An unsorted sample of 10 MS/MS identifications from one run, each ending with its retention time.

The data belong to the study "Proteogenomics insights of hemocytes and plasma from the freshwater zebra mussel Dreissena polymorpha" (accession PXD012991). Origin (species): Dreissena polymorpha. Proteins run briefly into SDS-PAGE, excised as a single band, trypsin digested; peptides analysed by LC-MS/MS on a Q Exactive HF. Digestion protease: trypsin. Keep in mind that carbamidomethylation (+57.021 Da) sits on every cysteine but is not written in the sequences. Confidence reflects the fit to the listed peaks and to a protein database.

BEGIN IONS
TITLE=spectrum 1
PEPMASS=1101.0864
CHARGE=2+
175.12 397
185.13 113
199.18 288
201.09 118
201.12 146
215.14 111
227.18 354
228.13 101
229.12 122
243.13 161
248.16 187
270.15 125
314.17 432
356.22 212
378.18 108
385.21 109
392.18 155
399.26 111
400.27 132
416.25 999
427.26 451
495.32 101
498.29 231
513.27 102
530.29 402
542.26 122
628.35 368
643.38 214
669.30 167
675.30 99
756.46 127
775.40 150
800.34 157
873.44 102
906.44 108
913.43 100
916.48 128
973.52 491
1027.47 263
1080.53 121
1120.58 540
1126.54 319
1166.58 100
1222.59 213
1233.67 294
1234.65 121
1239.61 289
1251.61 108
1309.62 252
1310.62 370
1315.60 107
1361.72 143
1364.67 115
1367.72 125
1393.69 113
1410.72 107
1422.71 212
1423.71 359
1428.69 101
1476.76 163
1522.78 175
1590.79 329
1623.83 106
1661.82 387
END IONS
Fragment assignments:
internal-AL 185.13
a2 199.18
internal-EA 201.09
internal-LE-CO 215.14
b2 227.18
internal-LN 228.13
internal-LE 243.13
y2 248.16
internal-PAT 270.15
internal-LEA 314.17
b3 356.22
internal-EALA 385.21
a4 399.26
y4 416.25
b4 427.26
y5-NH3 513.27
y5 530.29
y6 643.38
y7 756.46
y8 916.48
y9 973.52
y10 1120.58
y11 1233.67
y12 1361.72
b13-NH3 1428.69
y13 1476.76
y14 1590.79
y15 1661.82
Rank 1: ILEALANDQLFGCILNPATK (confidence 99%)
Eluted at 84.5 min

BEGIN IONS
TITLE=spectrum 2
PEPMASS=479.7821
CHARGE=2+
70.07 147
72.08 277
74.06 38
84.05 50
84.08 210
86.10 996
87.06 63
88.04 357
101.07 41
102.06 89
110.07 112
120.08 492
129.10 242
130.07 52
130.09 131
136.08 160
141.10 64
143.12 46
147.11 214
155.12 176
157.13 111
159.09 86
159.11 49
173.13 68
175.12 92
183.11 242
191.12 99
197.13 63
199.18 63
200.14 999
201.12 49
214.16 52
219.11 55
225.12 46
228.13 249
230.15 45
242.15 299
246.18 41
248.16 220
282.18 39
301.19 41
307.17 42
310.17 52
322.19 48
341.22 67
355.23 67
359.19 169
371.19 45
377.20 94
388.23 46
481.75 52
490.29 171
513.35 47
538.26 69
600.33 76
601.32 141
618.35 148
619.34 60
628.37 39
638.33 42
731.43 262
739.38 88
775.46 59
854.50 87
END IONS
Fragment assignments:
imm(T) 74.06
imm(E-H2O) 84.05
imm(K-NH3) 84.08
imm(L/I) 86.10
a1 87.06
imm(Q) 101.07
imm(E) 102.06
y1-H2O 129.10
y1-NH3 130.09
y1 147.11
a2 200.14
internal-IQ-CO 214.16
b2 228.13
y2-H2O 230.15
internal-IQ 242.15
y2 248.16
b3 341.22
internal-LIQ 355.23
y3-H2O 359.19
internal-QIE 371.19
y3 377.20
y4 490.29
y5-H2O 600.33
y5-NH3 601.32
y5 618.35
y6 731.43
Rank 1: NLIQIETK (confidence 99%)
Eluted at 45.8 min

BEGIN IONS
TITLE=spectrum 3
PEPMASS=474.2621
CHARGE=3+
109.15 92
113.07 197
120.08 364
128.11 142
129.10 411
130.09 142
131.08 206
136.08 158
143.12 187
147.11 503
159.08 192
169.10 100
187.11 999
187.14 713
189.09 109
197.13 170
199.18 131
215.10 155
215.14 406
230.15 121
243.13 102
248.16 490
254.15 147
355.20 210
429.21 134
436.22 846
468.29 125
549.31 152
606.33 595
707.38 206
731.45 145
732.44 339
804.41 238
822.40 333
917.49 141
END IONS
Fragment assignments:
y1-H2O 129.10
y1-NH3 130.09
a2 131.08
y1 147.11
b2 159.08
internal-TL-CO 187.14
internal-TL-H2O 197.13
internal-TL 215.14
y2-H2O 230.15
y2 248.16
b3-H2O 254.15
b4-H2O 355.20
y4 436.22
b5-H2O 468.29
y5 549.31
y6 606.33
y7 707.38
y8 822.40
Rank 1: GTLTLIDTGIGMTK (confidence 99%)
Eluted at 73.0 min

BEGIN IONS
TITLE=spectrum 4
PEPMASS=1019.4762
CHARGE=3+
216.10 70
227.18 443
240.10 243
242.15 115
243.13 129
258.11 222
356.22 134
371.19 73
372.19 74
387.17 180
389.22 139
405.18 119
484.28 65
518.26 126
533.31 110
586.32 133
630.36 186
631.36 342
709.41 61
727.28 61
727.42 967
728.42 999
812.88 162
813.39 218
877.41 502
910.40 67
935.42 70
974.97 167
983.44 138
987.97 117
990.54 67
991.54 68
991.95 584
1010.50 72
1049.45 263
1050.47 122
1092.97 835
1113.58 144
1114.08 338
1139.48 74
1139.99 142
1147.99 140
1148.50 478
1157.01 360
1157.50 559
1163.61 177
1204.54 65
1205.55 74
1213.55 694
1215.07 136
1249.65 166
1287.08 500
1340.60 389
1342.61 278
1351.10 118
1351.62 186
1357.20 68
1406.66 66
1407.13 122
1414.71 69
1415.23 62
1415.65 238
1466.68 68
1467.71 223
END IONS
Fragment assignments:
internal-QS 216.10
b2 227.18
internal-EQ-H2O 240.10
internal-LQ 242.15
internal-LE 243.13
internal-EQ 258.11
b3 356.22
internal-LEQ 371.19
internal-EQF-H2O 387.17
internal-QFL 389.22
internal-EQF 405.18
b4 484.28
internal-LEQF 518.26
b5 631.36
b6-NH3 727.42
y13++ 812.88
y13++ M+1 813.39
y14++ 877.41
y7 910.40
y16-NH3++ 983.44
y16++ 991.95
y17++ 1049.45
y18++ 1092.97
y19-H2O++ 1147.99
y19-NH3++ 1148.50
y19++ 1157.01
y19++ M+1 1157.50
y20-H2O++ 1204.54
y20++ 1213.55
y21++ 1287.08
y11 1340.60
y22-NH3++ 1342.61
y22++ 1351.10
y23-NH3++ 1407.13
y23++ 1415.65
Rank 1: LLEQFLQSDNDEQRPGYIQCGNFER (confidence 99%)
Eluted at 70.0 min

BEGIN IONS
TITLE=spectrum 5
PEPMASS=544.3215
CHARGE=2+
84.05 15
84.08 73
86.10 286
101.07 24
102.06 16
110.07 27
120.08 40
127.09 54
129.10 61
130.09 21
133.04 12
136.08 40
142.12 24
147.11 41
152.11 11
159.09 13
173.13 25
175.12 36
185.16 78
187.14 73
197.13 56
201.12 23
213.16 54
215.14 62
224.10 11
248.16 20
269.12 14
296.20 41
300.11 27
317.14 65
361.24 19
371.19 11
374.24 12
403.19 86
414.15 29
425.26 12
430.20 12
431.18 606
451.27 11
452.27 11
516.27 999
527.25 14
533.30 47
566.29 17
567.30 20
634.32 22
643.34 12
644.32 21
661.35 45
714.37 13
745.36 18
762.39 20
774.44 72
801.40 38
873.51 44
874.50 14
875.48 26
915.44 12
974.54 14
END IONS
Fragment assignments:
imm(Q-NH3) 84.05
imm(K-NH3) 84.08
imm(L/I) 86.10
imm(Q) 101.07
y1-H2O 129.10
y1-NH3 130.09
y1 147.11
internal-TV-CO 173.13
internal-VL-CO 185.16
a2 187.14
b2-H2O 197.13
internal-TV 201.12
internal-VL 213.16
b2 215.14
y2 248.16
b3-H2O 296.20
y3 361.24
y5-NH3 516.27
y5 533.30
y6-H2O 643.34
y6 661.35
y7 774.44
y8 873.51
y9 974.54
Rank 1: LTVLQGDITK (confidence 99%)
Eluted at 49.1 min

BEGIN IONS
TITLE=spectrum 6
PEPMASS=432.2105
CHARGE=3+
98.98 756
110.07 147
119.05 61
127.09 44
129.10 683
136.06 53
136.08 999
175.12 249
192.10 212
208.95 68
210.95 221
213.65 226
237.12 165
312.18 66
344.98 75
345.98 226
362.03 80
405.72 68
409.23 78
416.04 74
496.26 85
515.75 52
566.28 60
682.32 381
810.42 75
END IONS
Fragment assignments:
imm(H) 110.07
imm(Y) 136.08
y1 175.12
a2 237.12
y2 312.18
y7++ 405.72
y3 409.23
y4 496.26
y9++ 515.75
y10++ 566.28
y6 682.32
y7 810.42
Rank 1: YTGYKGESPHR (confidence 99%)
Eluted at 13.6 min

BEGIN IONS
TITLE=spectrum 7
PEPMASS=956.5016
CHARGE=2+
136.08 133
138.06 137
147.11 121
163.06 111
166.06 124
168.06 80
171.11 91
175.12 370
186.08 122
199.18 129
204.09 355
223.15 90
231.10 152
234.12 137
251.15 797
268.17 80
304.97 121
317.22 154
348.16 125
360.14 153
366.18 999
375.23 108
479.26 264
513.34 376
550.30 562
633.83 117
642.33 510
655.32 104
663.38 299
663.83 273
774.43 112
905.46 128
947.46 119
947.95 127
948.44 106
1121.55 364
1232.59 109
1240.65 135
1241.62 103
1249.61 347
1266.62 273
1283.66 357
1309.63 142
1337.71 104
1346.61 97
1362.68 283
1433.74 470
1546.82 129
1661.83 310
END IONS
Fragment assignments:
y1 147.11
internal-VA 171.11
a2 223.15
b2 251.15
internal-PVA 268.17
y3 317.22
b3-H2O 348.16
b3 366.18
b4 479.26
y5 513.34
b5 550.30
b6 663.38
y8 774.43
y11 1121.55
y12-NH3 1232.59
y12 1249.61
y13 1362.68
y14 1433.74
y15 1546.82
y16 1661.83
Rank 1: LHDIAIQSEMSSSPVAVK (confidence 90%)
Eluted at 52.7 min

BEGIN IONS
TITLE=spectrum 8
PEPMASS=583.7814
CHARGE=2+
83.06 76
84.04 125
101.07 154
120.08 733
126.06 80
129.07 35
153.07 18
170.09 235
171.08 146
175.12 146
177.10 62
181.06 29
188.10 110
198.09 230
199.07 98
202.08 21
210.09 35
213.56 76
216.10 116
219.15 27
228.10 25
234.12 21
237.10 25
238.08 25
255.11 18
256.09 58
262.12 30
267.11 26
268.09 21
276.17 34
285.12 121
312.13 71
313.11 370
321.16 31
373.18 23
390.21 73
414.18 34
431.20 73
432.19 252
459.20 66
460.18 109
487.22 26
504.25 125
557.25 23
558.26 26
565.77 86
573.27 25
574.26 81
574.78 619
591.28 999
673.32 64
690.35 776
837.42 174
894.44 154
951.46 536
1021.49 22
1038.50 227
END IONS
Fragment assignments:
imm(Q-NH3) 84.04
a1 101.07
imm(F) 120.08
y1 175.12
a2 188.10
b2-H2O 198.09
b2-NH3 199.07
internal-SN 202.08
b2 216.10
b3-H2O 255.11
b3-NH3 256.09
internal-GGF 262.12
y2 276.17
b4-H2O 312.13
b4-NH3 313.11
y3-NH3 373.18
y3 390.21
b5-H2O 459.20
b5-NH3 460.18
y4-NH3 487.22
y4 504.25
b6-H2O 558.26
y5-H2O 573.27
y5-NH3 574.26
prec-H2O++ 574.78
y5 591.28
y6-NH3 673.32
y6 690.35
y7 837.42
y8 894.44
y9 951.46
y10 1038.50
Rank 1: QSGGFVSNNTR (confidence 99%)
Eluted at 21.7 min

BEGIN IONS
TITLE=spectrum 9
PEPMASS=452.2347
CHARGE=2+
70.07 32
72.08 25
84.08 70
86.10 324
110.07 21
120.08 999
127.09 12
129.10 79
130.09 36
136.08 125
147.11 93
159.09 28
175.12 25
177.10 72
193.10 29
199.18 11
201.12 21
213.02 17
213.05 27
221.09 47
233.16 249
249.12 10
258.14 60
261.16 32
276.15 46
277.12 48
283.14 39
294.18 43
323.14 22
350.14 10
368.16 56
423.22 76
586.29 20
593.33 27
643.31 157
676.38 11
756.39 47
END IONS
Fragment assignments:
imm(K-NH3) 84.08
imm(L/I) 86.10
imm(F) 120.08
y1-H2O 129.10
y1-NH3 130.09
imm(Y) 136.08
y1 147.11
internal-GY-CO 193.10
internal-GY 221.09
a2 233.16
internal-FE-CO 249.12
y2-H2O 258.14
b2 261.16
y2 276.15
internal-FE 277.12
internal-GYF 368.16
y3 423.22
y4 586.29
y5 643.31
y6 756.39
Rank 1: FLGYFEK (confidence 99%)
Eluted at 59.9 min

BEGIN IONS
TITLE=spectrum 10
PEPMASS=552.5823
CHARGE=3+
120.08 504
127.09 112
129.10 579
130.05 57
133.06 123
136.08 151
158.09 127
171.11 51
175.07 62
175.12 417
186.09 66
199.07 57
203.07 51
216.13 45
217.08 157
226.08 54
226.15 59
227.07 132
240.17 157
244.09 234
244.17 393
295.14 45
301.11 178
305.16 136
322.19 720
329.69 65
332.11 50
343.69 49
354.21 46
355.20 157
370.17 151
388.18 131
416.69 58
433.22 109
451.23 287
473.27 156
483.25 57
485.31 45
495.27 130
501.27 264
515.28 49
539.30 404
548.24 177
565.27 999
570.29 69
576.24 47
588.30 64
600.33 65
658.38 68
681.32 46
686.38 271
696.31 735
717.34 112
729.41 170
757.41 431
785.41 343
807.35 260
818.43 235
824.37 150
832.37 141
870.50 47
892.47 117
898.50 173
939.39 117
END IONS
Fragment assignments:
imm(F) 120.08
y1-NH3 158.09
internal-GI 171.11
a2 175.07
y1 175.12
internal-SE-H2O 199.07
b2 203.07
internal-SK 216.13
internal-SE 217.08
internal-DQ 244.09
y2-NH3 305.16
y2 322.19
internal-SED 332.11
b4-H2O 370.17
b4 388.18
b8++ 416.69
y3-H2O 433.22
y3 451.23
a5 473.27
b5-H2O 483.25
b5 501.27
y4-NH3 548.24
y4 565.27
b6-H2O 570.29
b6 588.30
y5 696.31
b7 717.34
y6-NH3 807.35
y6 824.37
b8 832.37
Rank 1: DSKGISEDQMNEFR (confidence 99%)
Eluted at 42.5 min